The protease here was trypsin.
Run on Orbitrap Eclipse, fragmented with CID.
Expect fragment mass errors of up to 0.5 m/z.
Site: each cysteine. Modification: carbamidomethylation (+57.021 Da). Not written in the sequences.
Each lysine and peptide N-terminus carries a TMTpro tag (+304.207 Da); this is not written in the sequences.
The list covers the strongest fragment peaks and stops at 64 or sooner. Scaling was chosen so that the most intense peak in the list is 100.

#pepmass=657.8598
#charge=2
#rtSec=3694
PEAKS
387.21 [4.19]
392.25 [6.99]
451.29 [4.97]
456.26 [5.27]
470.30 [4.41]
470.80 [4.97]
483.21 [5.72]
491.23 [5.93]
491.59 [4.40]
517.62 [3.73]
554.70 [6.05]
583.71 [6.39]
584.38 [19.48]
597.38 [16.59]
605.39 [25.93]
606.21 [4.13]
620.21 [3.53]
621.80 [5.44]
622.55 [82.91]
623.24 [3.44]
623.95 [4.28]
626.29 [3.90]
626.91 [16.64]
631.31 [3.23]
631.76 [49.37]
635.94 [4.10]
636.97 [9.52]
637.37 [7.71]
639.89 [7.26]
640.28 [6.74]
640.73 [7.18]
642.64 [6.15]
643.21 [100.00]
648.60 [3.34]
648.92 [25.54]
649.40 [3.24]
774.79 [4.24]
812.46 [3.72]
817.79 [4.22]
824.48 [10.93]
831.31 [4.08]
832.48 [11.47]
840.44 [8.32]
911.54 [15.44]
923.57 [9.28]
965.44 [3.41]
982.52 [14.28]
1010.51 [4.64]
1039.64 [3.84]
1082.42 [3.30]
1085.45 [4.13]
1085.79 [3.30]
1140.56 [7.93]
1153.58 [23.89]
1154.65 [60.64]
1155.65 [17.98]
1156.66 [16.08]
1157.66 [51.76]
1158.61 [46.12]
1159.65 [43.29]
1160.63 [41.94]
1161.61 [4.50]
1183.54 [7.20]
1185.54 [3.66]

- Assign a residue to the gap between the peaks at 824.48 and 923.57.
  A difference of 99.09 is observed; it matches valine (V), residue mass 99.07.

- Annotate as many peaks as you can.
  824.48 = y7 | 923.57 = y8 +V | 392.25 = b1 +S | 491.23 = b2 +V | 840.44 = b4 +YW | 911.54 = b5 +A | 982.52 = b6 +A | 1039.64 = b7 +G | 1140.56 = b8 +T | 387.21 = y4-17 | 812.46 = a4 | 648.92 = prec-18(2+)

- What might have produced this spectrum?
  SVYWAAGTR
Assignment confidence: 0.99

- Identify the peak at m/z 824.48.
  The ion y7 gives the peak at m/z 824.48; it corresponds to the last 7 residues (YWAAGTR), charge 1+.